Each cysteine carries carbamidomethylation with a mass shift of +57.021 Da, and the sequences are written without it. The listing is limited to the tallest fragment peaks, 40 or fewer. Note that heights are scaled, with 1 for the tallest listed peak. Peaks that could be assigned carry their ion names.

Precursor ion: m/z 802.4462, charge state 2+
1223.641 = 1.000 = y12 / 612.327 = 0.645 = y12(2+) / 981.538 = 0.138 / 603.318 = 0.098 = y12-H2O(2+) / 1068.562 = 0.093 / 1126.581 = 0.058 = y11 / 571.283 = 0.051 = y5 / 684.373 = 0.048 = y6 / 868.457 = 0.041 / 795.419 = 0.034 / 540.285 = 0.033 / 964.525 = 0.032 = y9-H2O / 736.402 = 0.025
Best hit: AVPIPGSGLQLTNISH, fairly high, 90%
Modifications: none | Explained intensity: 84% | Bond coverage: 4 of 15 | Precursor neutral mass: 1602.878 Da | Residues whose order the peaks leave open: A1-I4, G6-Q10, T12-H16

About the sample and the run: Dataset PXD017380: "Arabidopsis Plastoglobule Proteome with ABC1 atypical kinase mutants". The specimen is from Arabidopsis thaliana. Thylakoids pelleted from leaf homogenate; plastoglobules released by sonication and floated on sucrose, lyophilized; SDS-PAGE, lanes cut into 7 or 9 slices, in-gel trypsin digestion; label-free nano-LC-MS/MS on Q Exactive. The sample: strain: Col-0; time: 2.5 weeks growth; medium: soil, 16 hour photoperiod. The proteins had been digested by trypsin. Run on Q Exactive.